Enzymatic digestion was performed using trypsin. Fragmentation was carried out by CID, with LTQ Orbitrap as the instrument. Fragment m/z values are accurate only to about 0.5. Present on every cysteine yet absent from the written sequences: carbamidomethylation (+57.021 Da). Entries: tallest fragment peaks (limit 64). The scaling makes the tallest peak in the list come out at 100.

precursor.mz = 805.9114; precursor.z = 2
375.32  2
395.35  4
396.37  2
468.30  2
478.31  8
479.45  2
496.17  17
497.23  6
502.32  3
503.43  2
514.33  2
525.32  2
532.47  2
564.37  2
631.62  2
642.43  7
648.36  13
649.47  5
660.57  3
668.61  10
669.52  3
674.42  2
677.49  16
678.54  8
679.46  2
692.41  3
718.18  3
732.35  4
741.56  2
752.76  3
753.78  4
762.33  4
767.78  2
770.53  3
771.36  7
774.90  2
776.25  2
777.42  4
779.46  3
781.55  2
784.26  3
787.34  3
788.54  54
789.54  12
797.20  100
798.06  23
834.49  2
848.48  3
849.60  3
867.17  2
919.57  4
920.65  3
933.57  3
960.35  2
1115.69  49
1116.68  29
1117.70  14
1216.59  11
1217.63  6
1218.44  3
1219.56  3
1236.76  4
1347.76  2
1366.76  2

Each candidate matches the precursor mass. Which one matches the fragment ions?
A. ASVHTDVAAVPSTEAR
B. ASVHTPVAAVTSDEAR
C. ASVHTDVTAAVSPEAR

Option B.

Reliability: very high
Peak identities: 375.32 y3, 395.35 b4, 468.30 a5, 478.31 b5-H2O, 479.45 b5-H2O isotope, 496.17 b5, 497.23 b5 isotope, 668.61 y13-H2O 2+, 674.42 b7-H2O, 677.49 y13 2+, 692.41 b7, 770.53 y15 2+, 777.42 y7, 797.20 p-H2O 2+, 834.49 b9, 848.48 y8, 919.57 y9, 933.57 b10, 1115.69 y11, 1116.68 y11 isotope, 1216.59 y12, 1217.63 y12 isotope, 1236.76 b13, 1347.76 b14-H2O